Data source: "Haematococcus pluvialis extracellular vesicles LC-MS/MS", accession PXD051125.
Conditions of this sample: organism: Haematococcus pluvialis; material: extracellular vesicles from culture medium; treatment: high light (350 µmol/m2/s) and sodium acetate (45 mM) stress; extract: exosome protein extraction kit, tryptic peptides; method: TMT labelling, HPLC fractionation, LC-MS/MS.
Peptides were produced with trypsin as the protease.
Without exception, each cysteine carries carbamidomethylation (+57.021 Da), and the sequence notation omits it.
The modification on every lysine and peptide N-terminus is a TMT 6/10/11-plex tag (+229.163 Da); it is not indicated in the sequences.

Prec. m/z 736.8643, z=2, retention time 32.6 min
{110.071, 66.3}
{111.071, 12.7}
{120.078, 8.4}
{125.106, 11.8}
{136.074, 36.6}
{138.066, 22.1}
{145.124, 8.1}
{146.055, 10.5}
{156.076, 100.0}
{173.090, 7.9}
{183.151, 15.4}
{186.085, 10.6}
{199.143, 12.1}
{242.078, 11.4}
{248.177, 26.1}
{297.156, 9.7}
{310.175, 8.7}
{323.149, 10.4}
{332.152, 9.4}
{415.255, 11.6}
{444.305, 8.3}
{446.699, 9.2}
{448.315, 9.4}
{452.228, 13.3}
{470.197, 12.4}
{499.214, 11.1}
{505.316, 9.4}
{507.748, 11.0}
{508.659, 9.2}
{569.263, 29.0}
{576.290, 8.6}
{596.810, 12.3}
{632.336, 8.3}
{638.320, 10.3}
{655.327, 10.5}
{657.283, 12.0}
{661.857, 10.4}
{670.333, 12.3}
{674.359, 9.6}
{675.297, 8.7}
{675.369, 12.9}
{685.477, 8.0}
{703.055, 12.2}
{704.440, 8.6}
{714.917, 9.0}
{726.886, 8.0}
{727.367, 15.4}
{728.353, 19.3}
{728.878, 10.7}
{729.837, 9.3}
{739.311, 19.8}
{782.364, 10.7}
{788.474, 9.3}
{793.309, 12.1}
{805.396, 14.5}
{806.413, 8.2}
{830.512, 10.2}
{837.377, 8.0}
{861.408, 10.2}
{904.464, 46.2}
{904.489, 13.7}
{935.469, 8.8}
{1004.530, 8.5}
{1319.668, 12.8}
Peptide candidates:
1) DLSEMVVEQGH: 98%
Mods: only the fixed ones; Molecular formula: C59[13C]4H102N15[15N]O22S; Precursor error: -2.7 ppm; Bond coverage: 5 of 10; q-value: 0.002
Peak labels:
156.076 → y1 +H
470.197 → y4 +EQG
569.263 → y5 +V
674.359 → b4
805.396 → b5 +M
904.464 → b6 +V
138.066 → y1-H2O
728.353 → p-NH3++
110.071 → immonium H